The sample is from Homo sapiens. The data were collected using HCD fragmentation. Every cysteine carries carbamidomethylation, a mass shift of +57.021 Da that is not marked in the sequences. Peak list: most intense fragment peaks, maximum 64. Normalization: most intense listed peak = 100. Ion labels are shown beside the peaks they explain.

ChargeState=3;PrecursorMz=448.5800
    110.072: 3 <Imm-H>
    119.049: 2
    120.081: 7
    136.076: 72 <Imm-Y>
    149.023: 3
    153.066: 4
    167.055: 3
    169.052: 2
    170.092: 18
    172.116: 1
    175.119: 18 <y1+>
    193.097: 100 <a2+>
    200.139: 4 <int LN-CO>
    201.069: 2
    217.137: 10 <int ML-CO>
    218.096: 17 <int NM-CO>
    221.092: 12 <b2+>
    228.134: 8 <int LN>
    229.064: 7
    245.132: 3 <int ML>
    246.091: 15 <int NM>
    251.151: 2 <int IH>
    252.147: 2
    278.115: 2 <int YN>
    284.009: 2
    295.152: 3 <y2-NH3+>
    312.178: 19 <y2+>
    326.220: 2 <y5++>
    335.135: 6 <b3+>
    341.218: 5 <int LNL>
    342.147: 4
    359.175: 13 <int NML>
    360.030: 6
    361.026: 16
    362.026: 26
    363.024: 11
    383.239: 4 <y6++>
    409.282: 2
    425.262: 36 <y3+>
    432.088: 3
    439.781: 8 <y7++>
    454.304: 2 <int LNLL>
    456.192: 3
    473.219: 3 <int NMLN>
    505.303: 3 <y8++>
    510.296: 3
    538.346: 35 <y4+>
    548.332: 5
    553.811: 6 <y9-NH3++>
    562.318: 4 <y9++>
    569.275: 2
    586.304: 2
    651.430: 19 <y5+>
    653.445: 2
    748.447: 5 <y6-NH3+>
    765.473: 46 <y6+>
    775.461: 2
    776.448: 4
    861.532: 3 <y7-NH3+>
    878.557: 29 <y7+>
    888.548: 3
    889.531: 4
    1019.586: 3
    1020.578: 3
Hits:
  GYNMLNLLIHR	secure
Modifications: none
Monoisotopic mass: 1342.7180 Da
Error: +0.1 ppm
Explained intensity: 77%
From protein: Pre-mRNA-processing-splicing factor 8 (PRPF8, Q6P2Q9)
Order not fixed by the main ion series: G1-Y2